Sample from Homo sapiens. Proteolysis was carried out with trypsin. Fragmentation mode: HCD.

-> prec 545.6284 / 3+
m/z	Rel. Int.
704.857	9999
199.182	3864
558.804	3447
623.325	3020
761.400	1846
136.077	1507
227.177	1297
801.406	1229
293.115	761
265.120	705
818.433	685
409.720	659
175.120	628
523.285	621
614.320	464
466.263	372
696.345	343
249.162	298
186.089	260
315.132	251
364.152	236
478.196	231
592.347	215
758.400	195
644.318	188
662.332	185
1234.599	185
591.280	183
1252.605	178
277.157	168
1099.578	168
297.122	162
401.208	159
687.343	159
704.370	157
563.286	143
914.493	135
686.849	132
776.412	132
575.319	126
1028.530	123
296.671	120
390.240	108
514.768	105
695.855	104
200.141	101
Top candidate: LLYEANLPENFRR (prob. 99%)
Modifications: none
Calculated mass: 1633.8576 Da
Matched intensity: 95%
Cleavages seen: 9 of 12
Taxon: Homo sapiens
Observed mass: 1633.863 Da
Peak identities: 136.077 [imm(Y)], 175.120 [y1], 186.089 [int. AN], 199.182 [a2], 227.177 [b2], 249.162 [int. LY-CO], 265.120 [int. YE-CO], 277.157 [int. LY], 293.115 [int. YE], 296.671 [y4++], 297.122 [int. EAN-H2O], 315.132 [int. EAN], 364.152 [int. YEA], 390.240 [b3], 401.208 [y6-NH3++], 409.720 [y6++], 466.263 [y7++], 478.196 [int. YEAN], 514.768 [y8-NH3++], 523.285 [y8++], 558.804 [y9++], 614.320 [y10-H2O++], 623.325 [y10++], 644.318 [int. PENFR], 687.343 [b6-NH3], 695.855 [y11-H2O++], 696.345 [y11-NH3++], 704.370 [b6], 704.857 [y11++], 761.400 [y12++], 801.406 [y6-NH3], 818.433 [y6], 1028.530 [y8-NH3], 1099.578 [y9-NH3]